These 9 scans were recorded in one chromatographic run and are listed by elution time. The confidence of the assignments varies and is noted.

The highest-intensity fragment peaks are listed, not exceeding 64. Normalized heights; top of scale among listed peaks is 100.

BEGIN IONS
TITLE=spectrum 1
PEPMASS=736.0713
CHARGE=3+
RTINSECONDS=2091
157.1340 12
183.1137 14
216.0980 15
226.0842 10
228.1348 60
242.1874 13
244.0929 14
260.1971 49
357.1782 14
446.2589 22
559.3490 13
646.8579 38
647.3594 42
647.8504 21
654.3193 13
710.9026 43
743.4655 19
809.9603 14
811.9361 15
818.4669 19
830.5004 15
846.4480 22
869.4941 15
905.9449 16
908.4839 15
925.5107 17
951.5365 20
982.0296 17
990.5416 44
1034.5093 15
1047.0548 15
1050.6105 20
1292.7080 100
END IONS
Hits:
  INENTTIKPNNHSALLGEIK [99%]
Monoisotopic mass: 2205.1753 Da
Backbone bonds with an ion: 10 of 19
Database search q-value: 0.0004
Annotated peaks: int NT (216.0980), int NE-H2O (226.0842), b2 (228.1348), y2-H2O (242.1874), int NE (244.0929), y2 (260.1971), b3 (357.1782), y4 (446.2589), y5 (559.3490), y12(2+) (646.8579), y12(2+)+i (647.3594), y13(2+) (710.9026), y7 (743.4655), y8 (830.5004), y17(2+) (925.5107), y19(2+) (1047.0548), y12 (1292.7080)

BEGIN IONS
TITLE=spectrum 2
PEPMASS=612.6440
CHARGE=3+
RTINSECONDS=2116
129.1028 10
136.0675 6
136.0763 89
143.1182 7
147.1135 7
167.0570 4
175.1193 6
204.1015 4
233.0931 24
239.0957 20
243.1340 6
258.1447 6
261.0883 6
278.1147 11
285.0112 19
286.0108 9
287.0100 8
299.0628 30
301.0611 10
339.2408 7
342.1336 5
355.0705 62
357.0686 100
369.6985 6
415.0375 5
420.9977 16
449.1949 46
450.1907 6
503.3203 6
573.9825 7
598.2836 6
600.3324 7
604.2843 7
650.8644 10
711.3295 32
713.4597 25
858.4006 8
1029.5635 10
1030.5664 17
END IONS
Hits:
  YNEETGLNDSPLKVEK [90%]
Monoisotopic mass: 1834.8949 Da
Backbone bonds with an ion: 7 of 15
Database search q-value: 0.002
Annotated peaks: y1-H2O (129.1028), immonium Y (136.0763), y1 (147.1135), y2-H2O (258.1447), b2-NH3 (261.0883), b2 (278.1147), int PLK (339.2408), y4 (503.3203), y11(2+) (600.3324), y12(2+) (650.8644), y6 (713.4597), y9 (1029.5635)

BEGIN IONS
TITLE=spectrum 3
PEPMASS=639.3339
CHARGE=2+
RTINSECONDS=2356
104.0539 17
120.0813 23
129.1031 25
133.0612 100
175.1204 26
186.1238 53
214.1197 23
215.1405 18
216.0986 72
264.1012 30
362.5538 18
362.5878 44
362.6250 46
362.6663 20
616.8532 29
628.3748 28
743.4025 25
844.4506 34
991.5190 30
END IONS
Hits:
  NTAFTDSPVLGR [99%]
Monoisotopic mass: 1276.6412 Da
Backbone bonds with an ion: 6 of 11
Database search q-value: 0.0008
Annotated peaks: immonium F (120.0813), y1 (175.1204), b2 (216.0986), y6 (628.3748), y7 (743.4025), y8 (844.4506), y9 (991.5190)

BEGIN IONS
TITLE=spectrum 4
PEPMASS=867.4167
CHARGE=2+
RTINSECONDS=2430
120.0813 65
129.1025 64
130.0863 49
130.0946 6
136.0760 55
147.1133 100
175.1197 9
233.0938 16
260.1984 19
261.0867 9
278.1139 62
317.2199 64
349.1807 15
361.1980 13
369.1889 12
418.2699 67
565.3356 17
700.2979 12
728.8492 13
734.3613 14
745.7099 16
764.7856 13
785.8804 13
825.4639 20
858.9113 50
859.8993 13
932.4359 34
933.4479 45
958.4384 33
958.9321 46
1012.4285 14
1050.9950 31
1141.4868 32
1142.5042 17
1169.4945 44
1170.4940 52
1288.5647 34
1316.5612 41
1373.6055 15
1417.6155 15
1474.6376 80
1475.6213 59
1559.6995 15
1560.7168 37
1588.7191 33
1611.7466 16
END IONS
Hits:
  YNFEGRDESAFTGLK [99%]
Monoisotopic mass: 1732.8057 Da
Backbone bonds with an ion: 7 of 14
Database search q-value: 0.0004
Annotated peaks: immonium F (120.0813), y1-H2O (129.1025), y1-NH3 (130.0863), immonium Y (136.0760), y1 (147.1133), y2 (260.1984), b2-NH3 (261.0867), b2 (278.1139), y3 (317.2199), y4 (418.2699), y5 (565.3356), b12-H2O(2+) (700.2979), y13(2+) (728.8492), y14(2+) (785.8804), p-NH3(2+) (858.9113), b10 (1169.4945), b10+i (1170.4940), a11 (1288.5647), b11 (1316.5612), b12 (1417.6155), b13 (1474.6376)

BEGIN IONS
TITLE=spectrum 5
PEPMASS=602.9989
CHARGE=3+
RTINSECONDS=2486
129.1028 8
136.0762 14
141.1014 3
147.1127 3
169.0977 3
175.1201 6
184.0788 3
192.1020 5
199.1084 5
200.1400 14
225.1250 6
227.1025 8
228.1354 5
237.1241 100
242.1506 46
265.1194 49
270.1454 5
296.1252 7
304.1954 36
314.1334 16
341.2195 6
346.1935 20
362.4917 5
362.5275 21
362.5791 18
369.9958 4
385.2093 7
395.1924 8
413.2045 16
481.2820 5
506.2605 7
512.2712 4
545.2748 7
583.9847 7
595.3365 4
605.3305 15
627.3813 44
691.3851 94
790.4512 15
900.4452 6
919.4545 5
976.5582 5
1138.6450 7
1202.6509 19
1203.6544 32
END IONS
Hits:
  TYLQVPESVVPATM[Oxidation]KK [90%]
Monoisotopic mass: 1805.9597 Da
Backbone bonds with an ion: 7 of 15
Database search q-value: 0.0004
Annotated peaks: y1-H2O (129.1028), immonium Y (136.0762), int PA-CO (141.1014), y1 (147.1127), int PA (169.0977), int PE-CO (199.1084), int QV-CO (200.1400), int PE (227.1025), int QV (228.1354), a2 (237.1241), int LQ (242.1506), b2 (265.1194), int PAT (270.1454), int PES-H2O (296.1252), int PES (314.1334), int LQV (341.2195), y6(2+) (346.1935), int VPES (413.2045), b4 (506.2605), int PESVV (512.2712), int PATM[Oxidation]K (545.2748), b5 (605.3305), y6-CH4SO (627.3813), y6 (691.3851), y7 (790.4512), b8-H2O (900.4452), y9 (976.5582), y11-CH4SO (1138.6450), y11 (1202.6509)

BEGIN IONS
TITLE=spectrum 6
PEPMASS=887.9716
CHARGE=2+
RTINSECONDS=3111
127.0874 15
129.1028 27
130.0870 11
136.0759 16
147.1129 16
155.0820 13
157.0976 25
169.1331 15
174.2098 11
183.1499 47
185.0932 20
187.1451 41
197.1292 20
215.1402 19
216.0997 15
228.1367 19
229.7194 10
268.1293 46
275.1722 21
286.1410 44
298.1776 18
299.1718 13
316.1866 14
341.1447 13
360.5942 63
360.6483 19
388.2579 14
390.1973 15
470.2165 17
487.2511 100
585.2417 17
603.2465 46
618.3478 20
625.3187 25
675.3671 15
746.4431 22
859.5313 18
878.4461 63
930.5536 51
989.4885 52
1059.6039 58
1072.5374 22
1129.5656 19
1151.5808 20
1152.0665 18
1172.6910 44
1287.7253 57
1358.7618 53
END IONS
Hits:
  SPTMADIEALKTEIGAK [99%]
Monoisotopic mass: 1773.9183 Da
Backbone bonds with an ion: 13 of 16
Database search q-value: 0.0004
Annotated peaks: y1-H2O (129.1028), y1-NH3 (130.0870), y1 (147.1129), a2 (157.0976), b2 (185.0932), b3-H2O (268.1293), y3 (275.1722), b3 (286.1410), y4 (388.2579), b6-H2O (585.2417), b6 (603.2465), y6 (618.3478), y7 (746.4431), y8 (859.5313), y9 (930.5536), y10 (1059.6039), y11 (1172.6910), y12 (1287.7253), y13 (1358.7618)

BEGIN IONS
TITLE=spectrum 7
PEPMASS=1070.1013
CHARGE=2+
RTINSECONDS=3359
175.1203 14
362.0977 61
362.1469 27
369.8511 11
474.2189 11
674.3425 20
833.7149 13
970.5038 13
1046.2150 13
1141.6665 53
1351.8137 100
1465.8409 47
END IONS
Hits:
  KTEDTVNPIAAGALTGGILAAR [60%]
Annotated peaks: y1 (175.1203), b4 (474.2189), b6 (674.3425), y13 (1141.6665), y15 (1351.8137), y16 (1465.8409)

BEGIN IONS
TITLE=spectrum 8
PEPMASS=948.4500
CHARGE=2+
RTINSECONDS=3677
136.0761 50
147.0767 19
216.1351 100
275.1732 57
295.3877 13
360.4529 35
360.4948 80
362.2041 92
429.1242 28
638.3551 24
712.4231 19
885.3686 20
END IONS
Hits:
  ESDDYKFLMEYISKQ [90%]
Monoisotopic mass: 1894.8659 Da
Backbone bonds with an ion: 5 of 14
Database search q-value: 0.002
Annotated peaks: immonium Y (136.0761), y1 (147.0767), int SK (216.1351), y2 (275.1732), y3 (362.2041), b4-H2O (429.1242), y5 (638.3551), b7 (885.3686)

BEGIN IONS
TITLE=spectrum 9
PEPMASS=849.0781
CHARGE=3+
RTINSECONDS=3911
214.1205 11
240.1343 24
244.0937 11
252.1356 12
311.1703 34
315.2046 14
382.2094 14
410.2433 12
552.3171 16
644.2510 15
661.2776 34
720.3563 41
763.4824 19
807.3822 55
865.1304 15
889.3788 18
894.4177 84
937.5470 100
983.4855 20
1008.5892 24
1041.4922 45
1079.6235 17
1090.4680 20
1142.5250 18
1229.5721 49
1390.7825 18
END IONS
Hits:
  SSSADNVIDNSLISTFSSATDQASK [90%]
Monoisotopic mass: 2544.1827 Da
Backbone bonds with an ion: 9 of 24
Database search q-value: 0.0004
Annotated peaks: int NV (214.1205), b3-H2O (244.0937), b7-NH3 (644.2510), b7 (661.2776), y7 (720.3563), y8 (807.3822), b9 (889.3788), y9 (894.4177), y19-H2O(2+) (983.4855), y10 (1041.4922), b11 (1090.4680), y11 (1142.5250), y12 (1229.5721)

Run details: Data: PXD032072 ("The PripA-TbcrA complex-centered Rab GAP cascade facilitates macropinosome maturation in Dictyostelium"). The origin of the sample is Dictyostelium discoideum. The study identifies the PripA-TbcrA complex acting as a Rab GAP cascade during macropinosome maturation in Dictyostelium. Proteins bound to PripA-GFP were pulled down with anti-GFP beads, separated by SDS-PAGE, and each lane was cut into three slices for LC-MS/MS. Protease for the digest: trypsin. These are HCD spectra acquired on Q Exactive.